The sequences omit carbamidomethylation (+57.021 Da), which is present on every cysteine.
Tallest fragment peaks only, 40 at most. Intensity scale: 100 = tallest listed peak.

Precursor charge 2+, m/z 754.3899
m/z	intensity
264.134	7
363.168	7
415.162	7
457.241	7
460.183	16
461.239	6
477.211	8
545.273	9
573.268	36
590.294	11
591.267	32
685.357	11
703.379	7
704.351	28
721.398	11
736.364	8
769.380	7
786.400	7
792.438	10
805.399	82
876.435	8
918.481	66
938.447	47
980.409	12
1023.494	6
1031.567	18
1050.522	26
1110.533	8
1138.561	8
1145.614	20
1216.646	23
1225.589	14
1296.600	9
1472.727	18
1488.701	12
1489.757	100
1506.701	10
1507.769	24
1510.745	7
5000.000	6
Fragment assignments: {"591.267": "y4", "704.351": "y5", "805.399": "y6", "918.481": "y7", "1031.567": "y8", "1145.614": "y9", "1216.646": "y10", "363.168": "b3", "477.211": "b4", "590.294": "b5", "703.379": "b6", "460.183": "b4-NH3", "573.268": "b5-NH3", "264.134": "a2", "1507.769": "precursor"}
Putative peptide: QYANLLTICQQR (prob. 0.99)
Modified residues: only the fixed ones
Elemental formula: C64H106N20O20S
Calculated mass: 1506.7613 Da
Bonds covered: 7 of 11
Order not fixed by the main ion series: Q1-Y2, C9-R12
Probably mixed in: TAANVEEAFINTAR, 2+, precursor 753.88. Ions: b5 457.241, y6 721.398, y7 792.438, y9 1050.522

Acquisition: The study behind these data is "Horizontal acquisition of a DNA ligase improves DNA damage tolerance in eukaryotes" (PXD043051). This sample is of Adineta vaga origin. The sample: material: whole animal soluble protein extract. The digesting enzyme was trypsin. The mass spectrometer used for acquisition was timsTOF Pro.